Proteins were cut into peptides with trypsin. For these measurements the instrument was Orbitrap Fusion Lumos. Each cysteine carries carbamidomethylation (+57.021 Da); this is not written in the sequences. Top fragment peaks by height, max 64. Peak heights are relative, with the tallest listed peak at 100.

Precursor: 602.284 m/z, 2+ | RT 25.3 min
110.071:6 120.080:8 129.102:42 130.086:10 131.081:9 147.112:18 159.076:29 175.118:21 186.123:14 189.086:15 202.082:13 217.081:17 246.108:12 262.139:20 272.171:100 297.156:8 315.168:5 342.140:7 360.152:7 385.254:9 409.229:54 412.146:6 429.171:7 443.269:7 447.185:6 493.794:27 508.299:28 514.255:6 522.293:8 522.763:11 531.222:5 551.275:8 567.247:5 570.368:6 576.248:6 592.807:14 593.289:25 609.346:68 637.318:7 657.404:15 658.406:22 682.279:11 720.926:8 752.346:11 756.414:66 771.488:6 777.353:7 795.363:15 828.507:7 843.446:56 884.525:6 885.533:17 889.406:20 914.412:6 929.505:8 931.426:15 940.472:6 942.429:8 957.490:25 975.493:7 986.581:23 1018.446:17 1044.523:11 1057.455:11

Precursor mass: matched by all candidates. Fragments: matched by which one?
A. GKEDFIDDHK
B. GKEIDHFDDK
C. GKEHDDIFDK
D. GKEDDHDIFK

C (GKEHDDIFDK).

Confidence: 0.99
Fragment annotation: H immonium at 110.071 | F immonium at 120.080 | y1-18 at 129.102 | y1-17 at 130.086 | y1 at 147.112 | b2 at 186.123 | y2 at 262.139 | b3-18 at 297.156 | b3 at 315.168 | y4 at 522.293 | b5 at 567.247 | y5 at 637.318 | b6 at 682.279 | y6 at 752.346 | b7-18 at 777.353 | b7 at 795.363 | y7 at 889.406 | b8 at 942.429 | y8 at 1018.446 | b9 at 1057.455
Further peaks fit a co-eluting peptide: TGSNSFTVHPR (2+), giving b2 at 159.076 | y1 at 175.118 | b3 at 246.108 | y2 at 272.171 | b4 at 360.152 | y3 at 409.229 | b5 at 447.185 | y4 at 508.299 | y5 at 609.346 | y6 at 756.414 | y7 at 843.446 | b9 at 931.426 | y8 at 957.490 | y9 at 1044.523